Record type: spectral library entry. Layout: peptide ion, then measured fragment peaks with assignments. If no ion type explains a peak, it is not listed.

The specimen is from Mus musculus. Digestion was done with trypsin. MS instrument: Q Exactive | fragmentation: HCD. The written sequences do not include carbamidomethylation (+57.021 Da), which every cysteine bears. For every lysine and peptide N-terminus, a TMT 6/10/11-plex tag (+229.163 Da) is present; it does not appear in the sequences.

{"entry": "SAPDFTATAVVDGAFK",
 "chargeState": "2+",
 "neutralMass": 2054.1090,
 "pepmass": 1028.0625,
 "mz": [120.081,213.087,230.170,289.207,317.202,360.155,360.244,370.229,376.276,388.239,523.344,594.380,600.319,651.402,719.391,747.389,766.430,820.441,848.435,865.501,919.472,964.568,1020.519,1035.601,1073.553,1091.556,1136.653,1190.625,1207.692,1404.720],
 "rel_int": [51,99,999,241,780,49,369,84,466,566,299,76,785,879,55,135,153,47,111,157,82,103,62,86,52,74,54,58,57,81],
 "assignment": ["imm F","internal PD","intact tag","a1","b1","internal PDF","a2","b2-H2O","y1","b2","y2","y3","b4","y4","a5","b5","y5","a6","b6","y6","b7","y7","b8","y8","b9-H2O","b9","y9","b10","y10","b12"]}
Assignment confidence: 0.99

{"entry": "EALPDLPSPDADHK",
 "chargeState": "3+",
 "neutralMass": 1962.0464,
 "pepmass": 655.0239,
 "mz": [110.072,157.097,167.082,185.092,213.087,230.170,257.171,284.124,314.684,331.218,341.198,350.203,359.213,376.276,399.151,402.255,407.717,430.250,447.238,456.243,513.335,536.212,543.334,628.362,699.399,755.414,814.425,840.505,868.498,911.479,1095.560],
 "rel_int": [187,153,63,210,409,658,278,85,58,87,72,166,269,628,167,76,87,586,51,349,779,47,766,92,125,999,49,56,235,116,46],
 "assignment": ["imm H","internal PS-CO","internal PS-H2O","internal PS","internal PD","intact tag","y2++","internal PDA","y3++","a1","y4-H2O++","y4++","b1","y1","internal PDAD","a2","y5++","b2","y6-H2O++","y6++","y2","internal PDADH","b3","y3","y4","b5","y5","a6","b6","y6","y8"]}
Assignment confidence: 0.99

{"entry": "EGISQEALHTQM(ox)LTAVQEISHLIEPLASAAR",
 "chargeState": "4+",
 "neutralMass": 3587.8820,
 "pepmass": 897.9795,
 "mz": [110.072,175.119,223.156,225.098,230.114,230.171,251.150,258.109,338.183,416.234,529.320,597.820,616.351,648.344,685.400,712.373,744.412,785.891,814.443,842.433,842.936,873.452,883.951,919.470,919.971,927.527,944.489,978.012,1040.613,1057.574,1177.673,1178.672,1264.704],
 "rel_int": [999,144,87,127,79,125,126,103,100,73,189,123,82,97,753,91,82,105,282,74,86,229,159,102,174,576,383,82,288,299,77,85,130],
 "assignment": ["imm H","y1","internal LH-CO","internal SH","internal TQ","intact tag","internal LH","internal QE","internal ISH","b2","b3","b9++","b4","b10++","y7","b11++","b5","b12++","y8","b13++","b13++ isotope","b6","b14-H2O++","b15-H2O++","b15-NH3++","y9","b7","b16++","y10","b8","y11","y11 isotope","y12"]}
Assignment confidence: 0.99